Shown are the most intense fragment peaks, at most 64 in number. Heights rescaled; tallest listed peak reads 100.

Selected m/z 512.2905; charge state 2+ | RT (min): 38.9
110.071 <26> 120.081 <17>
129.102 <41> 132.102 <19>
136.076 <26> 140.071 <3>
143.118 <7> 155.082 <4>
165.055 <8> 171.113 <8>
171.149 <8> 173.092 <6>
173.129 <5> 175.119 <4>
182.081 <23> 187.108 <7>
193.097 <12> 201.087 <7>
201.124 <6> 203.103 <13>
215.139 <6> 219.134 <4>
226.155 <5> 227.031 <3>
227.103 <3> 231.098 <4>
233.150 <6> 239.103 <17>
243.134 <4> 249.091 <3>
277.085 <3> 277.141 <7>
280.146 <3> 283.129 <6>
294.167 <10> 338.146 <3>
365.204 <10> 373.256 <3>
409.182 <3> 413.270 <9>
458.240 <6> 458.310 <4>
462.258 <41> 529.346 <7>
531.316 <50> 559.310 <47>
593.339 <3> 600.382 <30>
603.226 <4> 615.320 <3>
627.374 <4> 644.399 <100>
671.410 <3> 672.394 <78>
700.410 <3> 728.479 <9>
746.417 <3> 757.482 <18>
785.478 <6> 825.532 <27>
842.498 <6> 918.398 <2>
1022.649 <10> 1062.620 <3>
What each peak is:
182.081	y1
239.103	y2
294.167	b2
365.204	b3
462.258	b4
559.310	b5
672.394	b6
785.478	b7
842.498	b8
277.141	b2-17
531.316	a5
644.399	a6
757.482	a7
110.071	imm. H
136.076	imm. Y
Proposed peptides:
* HRAPPIIGY (0.99)
Calculated monoisotopic mass: 1022.5661 Da; Mass error: +0.3 ppm; Intensity explained: 56%; Backbone bonds with an ion: 7 of 8

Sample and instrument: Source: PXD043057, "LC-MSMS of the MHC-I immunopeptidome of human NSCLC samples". Source organism: Homo sapiens. Sample conditions: material: lung tumor tissue; clinical group: non-small cell lung carcinoma; extract: MHC class I immunoprecipitation (W6/32), eluted peptides. Was there a digestion step? No, the peptides were measured without protease treatment. Measured on orbitrap.